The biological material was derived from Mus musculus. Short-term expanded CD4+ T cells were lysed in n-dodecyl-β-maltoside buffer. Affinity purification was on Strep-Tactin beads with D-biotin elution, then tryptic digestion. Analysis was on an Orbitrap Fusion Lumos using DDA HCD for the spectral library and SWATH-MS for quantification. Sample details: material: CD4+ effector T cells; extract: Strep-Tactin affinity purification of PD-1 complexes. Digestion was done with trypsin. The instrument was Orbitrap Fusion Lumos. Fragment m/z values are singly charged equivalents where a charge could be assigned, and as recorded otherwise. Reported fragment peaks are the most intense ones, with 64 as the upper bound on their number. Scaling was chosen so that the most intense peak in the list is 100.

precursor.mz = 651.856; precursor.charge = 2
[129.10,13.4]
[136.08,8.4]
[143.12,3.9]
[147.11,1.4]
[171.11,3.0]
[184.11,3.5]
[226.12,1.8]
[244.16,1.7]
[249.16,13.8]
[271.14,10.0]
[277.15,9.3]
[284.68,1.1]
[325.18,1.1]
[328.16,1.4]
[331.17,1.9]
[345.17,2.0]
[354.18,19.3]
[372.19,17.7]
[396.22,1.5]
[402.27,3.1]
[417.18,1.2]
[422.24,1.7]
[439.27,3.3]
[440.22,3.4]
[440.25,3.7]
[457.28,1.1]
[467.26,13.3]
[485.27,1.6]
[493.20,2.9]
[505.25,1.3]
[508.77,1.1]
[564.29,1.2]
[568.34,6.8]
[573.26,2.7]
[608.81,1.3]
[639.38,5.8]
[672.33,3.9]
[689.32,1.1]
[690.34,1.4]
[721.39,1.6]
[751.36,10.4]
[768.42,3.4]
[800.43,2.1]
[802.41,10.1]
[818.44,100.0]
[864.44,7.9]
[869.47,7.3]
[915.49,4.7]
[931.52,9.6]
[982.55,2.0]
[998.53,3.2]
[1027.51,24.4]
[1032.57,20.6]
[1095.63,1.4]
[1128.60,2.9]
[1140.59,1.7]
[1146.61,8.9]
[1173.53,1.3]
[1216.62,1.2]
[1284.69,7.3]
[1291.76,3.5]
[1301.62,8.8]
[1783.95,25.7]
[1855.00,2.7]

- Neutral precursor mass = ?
  1301.697 Da, which is the difference m/z − 1.00728 multiplied by 2.

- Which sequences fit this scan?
  [Carbamidomethyl]-VNTIPGFDGVVK
Conf.: probable
Alternative assignments: none found

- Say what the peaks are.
  129.10 [a1], 147.11 [y1], 271.14 [b2], 354.18 [b3-H2O], 372.19 [b3], 402.27 [y4], 417.18 [int. PGFD], 457.28 [a4], 467.26 [b4-H2O], 485.27 [b4], 721.39 [y7], 800.43 [y8-H2O], 818.44 [y8], 931.52 [y9], 1032.57 [y10], 1128.60 [y11-H2O], 1146.61 [y11]